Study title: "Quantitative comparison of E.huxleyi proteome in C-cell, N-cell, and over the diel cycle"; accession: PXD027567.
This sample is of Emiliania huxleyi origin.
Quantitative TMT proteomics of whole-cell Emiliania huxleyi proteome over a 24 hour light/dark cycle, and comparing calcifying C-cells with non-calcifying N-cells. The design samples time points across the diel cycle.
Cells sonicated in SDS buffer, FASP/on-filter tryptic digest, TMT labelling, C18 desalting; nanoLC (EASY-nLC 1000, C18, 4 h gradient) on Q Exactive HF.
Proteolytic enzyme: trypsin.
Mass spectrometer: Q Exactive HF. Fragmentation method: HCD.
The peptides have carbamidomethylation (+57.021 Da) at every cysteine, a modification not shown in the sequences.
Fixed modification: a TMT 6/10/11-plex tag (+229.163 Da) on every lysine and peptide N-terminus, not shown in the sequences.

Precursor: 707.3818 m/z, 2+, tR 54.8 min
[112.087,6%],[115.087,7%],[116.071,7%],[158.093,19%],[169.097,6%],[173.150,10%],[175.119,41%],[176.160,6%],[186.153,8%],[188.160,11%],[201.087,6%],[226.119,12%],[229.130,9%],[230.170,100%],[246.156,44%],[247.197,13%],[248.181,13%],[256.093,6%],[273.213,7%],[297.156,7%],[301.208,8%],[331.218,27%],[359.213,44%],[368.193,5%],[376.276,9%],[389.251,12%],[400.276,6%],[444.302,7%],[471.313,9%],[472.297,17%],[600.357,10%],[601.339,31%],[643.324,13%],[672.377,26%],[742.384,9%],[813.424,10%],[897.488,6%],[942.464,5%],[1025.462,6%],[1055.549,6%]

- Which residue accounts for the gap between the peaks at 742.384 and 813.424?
  The step is 71.040; alanine (A) has residue mass 71.037 and matches it.

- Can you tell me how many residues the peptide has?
  12 residues.

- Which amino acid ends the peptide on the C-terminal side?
  Arginine [R].

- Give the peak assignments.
  175.119 is y1 +R, 246.156 is y2 +A, 742.384 is y8, 813.424 is y9 +A, 942.464 is y10 +E, 1055.549 is y11 +L, 359.213 is b1 +E, 472.297 is b2 +L, 601.339 is b3 +E, 672.377 is b4 +A, 897.488 is b7 +PAG, 158.093 is y1-17, 229.130 is y2-17, 331.218 is a1, 444.302 is a2, 169.097 is internal-AP, 201.087 is internal-EA, 226.119 is internal-PAG, 297.156 is internal-APAG, 368.193 is internal-PAGAA, 112.087 is immonium R-17, 230.170 is tag ion

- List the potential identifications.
  ELEAPAGAAEAR, 99%

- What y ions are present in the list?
  y1, y2, y8, y9, y10 and y11.

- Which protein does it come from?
  Uncharacterized protein (EHUX00137_LOCUS22224, A0A7S3WGX2), residues 201 to 212 (shared; other genes: 2).

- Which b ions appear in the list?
  b1, b2, b3, b4 and b7.

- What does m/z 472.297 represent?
  m/z 472.297 corresponds to b2, i.e. the first 2 residues (EL), charge 1+.